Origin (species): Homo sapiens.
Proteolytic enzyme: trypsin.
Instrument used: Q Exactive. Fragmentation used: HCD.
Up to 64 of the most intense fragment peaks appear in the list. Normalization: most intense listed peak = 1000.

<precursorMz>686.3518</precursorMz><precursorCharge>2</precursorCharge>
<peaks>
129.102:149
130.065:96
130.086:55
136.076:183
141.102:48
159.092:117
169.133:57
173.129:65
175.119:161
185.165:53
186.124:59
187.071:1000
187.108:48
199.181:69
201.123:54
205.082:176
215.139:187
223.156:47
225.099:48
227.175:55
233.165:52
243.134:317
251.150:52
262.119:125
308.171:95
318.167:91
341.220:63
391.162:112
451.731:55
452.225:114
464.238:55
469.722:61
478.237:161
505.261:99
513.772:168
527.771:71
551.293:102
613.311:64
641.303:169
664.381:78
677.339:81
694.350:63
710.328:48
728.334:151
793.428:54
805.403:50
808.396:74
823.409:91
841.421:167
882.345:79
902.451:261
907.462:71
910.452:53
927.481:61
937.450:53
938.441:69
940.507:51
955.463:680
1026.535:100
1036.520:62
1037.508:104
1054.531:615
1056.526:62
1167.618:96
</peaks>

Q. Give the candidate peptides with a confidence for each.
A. FNEIHSLNVLEG
Certainty: 99%
Alternative assignments: none in contention

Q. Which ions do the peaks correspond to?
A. internal SL-CO = 173.13 | y2-H2O = 187.07 | internal SL = 201.12 | y2 = 205.08 | internal EI-CO = 215.14 | internal IH-CO = 223.16 | internal HS = 225.10 | internal EI = 243.13 | internal IH = 251.15 | b2 = 262.12 | y3 = 318.17 | b3 = 391.16 | internal HSLN = 452.23 | b8-NH3²⁺ = 469.72 | b8²⁺ = 478.24 | b9²⁺ = 527.77 | a5 = 613.31 | b5 = 641.30 | prec-H2O²⁺ = 677.34 | b6-H2O = 710.33 | b6 = 728.33 | b7-H2O = 823.41 | b7 = 841.42 | b8-H2O = 937.45 | b8-NH3 = 938.44 | b8 = 955.46 | a9 = 1026.54 | b9-H2O = 1036.52 | b9-NH3 = 1037.51 | b9 = 1054.53 | b10 = 1167.62

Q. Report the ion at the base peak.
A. m/z 187.071 is due to y2-H2O, that is, the last 2 residues (EG), charge 1+ after loss of water.

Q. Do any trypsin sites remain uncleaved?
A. No missed cleavages.

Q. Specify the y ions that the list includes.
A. y2 and y3.

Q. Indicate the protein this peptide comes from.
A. Gamma-crystallin D (CRYGD, P07320), residues 118 to 129.